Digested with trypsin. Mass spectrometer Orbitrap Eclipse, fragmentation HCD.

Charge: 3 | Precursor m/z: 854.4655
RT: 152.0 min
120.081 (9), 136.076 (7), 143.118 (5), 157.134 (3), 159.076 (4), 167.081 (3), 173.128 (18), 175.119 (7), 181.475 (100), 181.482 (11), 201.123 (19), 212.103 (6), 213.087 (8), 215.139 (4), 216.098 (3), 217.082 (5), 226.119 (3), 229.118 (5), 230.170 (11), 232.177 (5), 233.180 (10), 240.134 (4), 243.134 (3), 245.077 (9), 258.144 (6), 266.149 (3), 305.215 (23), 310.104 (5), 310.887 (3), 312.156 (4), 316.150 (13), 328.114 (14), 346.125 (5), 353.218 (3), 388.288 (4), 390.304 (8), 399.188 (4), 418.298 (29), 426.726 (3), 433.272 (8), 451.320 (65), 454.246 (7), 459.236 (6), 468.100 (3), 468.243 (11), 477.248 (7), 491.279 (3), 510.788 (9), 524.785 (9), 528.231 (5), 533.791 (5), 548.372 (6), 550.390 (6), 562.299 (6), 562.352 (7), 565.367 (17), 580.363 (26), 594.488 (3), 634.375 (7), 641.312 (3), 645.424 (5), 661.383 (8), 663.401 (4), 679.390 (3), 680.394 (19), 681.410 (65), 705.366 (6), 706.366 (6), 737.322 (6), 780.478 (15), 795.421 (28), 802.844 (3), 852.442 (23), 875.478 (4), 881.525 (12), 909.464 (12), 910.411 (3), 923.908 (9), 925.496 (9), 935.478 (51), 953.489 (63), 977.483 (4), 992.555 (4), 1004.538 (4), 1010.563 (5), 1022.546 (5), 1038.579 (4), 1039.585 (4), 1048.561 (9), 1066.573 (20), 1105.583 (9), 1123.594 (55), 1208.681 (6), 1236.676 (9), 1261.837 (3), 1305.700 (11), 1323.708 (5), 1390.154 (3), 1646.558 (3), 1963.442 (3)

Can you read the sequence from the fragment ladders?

Charge 3+ and m/z 854.4655 put the neutral mass of the precursor at 2560.375 Da.

y series | from C-terminus | start H2O + H+ (19.018):
y1 451.320: +432.302 = K(+304.21)
y2 580.363: +129.043 = E
y3 681.410: +101.047 = T
y4 780.478: +99.068 = V
y5 881.525: +101.047 = T
y6 1010.563: +129.038 = E
What remains between the final y ion and the whole peptide (MH+)? 1550.82 = a stretch that the mass alone does not identify

The b ions, taken from the N-terminus, build up from a proton (1.007):
b1 418.298: +417.291 = L/I with the terminal +304.21
b2 565.367: +147.069 = F
b3 680.394: +115.027 = D
b4 795.421: +115.027 = D
b5 852.442: +57.021 = G
b6 953.489: +101.047 = T
b7 1066.573: +113.084 = L/I
b8 1123.594: +57.021 = G
b9 1236.676: +113.082 = L/I
b10 1323.708: +87.032 = S

Between the cleavages of b 1323.708 and y 1010.563, by the precursor mass: 228.12 = a gap that could be D + L/I, or E + V

Together the steps give (+304.21)-LFDDGTLGLS<228.12>ETVTEK(+304.21), with each open stretch written as its mass. L is written for L/I.

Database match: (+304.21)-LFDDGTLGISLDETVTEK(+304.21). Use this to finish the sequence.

LD accounts for the 228.12 gap (calc. 228.111).
Total: 2560.377 Da calculated, 2560.375 Da from the precursor.

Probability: 99%
Peak assignments: 120.081 = imm(F); 159.076 = int(GT); 173.128 = int(IS-CO); 201.123 = int(IS); 215.139 = int(TL); 217.082 = int(DE-CO); 229.118 = int(LD); 240.134 = int(GIS-H2O); 245.077 = int(DE); 258.144 = int(GIS); 305.215 = intact tag; 316.150 = int(SLD); 328.114 = int(DET-H2O); 346.125 = int(DET); 390.304 = a_1; 418.298 = b_1; 451.320 = y_1; 562.352 = y_2-H2O; 565.367 = b_2; 580.363 = y_2; 663.401 = y_3-H2O; 680.394 = b_3; 681.410 = y_3; 780.478 = y_4; 795.421 = b_4; 852.442 = b_5; 875.478 = y_14-NH3++; 881.525 = y_5; 925.496 = a_6; 935.478 = b_6-H2O; 953.489 = b_6; 992.555 = y_6-H2O; 1010.563 = y_6; 1038.579 = a_7; 1039.585 = a_7 iso1; 1048.561 = b_7-H2O; 1066.573 = b_7; 1105.583 = b_8-H2O; 1123.594 = b_8; 1208.681 = a_9; 1236.676 = b_9; 1305.700 = b_10-H2O; 1323.708 = b_10